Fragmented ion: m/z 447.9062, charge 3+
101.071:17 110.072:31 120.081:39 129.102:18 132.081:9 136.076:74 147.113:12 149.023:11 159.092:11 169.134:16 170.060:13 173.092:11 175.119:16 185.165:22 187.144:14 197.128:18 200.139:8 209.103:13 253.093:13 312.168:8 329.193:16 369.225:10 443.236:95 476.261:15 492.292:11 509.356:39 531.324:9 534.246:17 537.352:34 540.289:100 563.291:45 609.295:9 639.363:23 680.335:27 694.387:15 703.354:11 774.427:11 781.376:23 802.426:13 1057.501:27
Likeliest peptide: VLAHAFYPPNGR [90%]
Monoisotopic mass: 1340.6990 Da
Mass error: -1.6 ppm
Bonds covered: 5 of 11
Source protein: Peptidase metallopeptidase domain-containing protein (NEMVEDRAFT_v1g164094, A7RY78)
Residues: 177-188
Protein's organism: Nematostella vectensis
Observed mass: 1340.697 Da
Assignments:
101.071 17 unknown
110.072 31 Imm-H
120.081 39 Imm-F
129.102 18 unknown
132.081 9 unknown
136.076 74 Imm-Y
147.113 12 unknown
149.023 11 unknown
159.092 11 unknown
169.134 16 unknown
170.060 13 unknown
173.092 11 unknown
175.119 16 y1+
185.165 22 a2+
187.144 14 unknown
197.128 18 unknown
200.139 8 unknown
209.103 13 internal AH
253.093 13 unknown
312.168 8 unknown
329.193 16 unknown
369.225 10 unknown
443.236 95 y4+
476.261 15 unknown
492.292 11 b5+
509.356 39 unknown
531.324 9 unknown
534.246 17 unknown
537.352 34 unknown
540.289 100 y5+
563.291 45 unknown
609.295 9 unknown
639.363 23 b6+
680.335 27 unknown
694.387 15 unknown
703.354 11 y6+
774.427 11 a7+
781.376 23 unknown
802.426 13 b7+
1057.501 27 unknown

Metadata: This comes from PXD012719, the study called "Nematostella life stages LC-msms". The sample analysed here came from Nematostella vectensis. The sample was digested using trypsin. Mass spectrometer: Q Exactive. These are deconvoluted peaks, so an ion of higher charge, the precursor included, can appear at its 1+ m/z.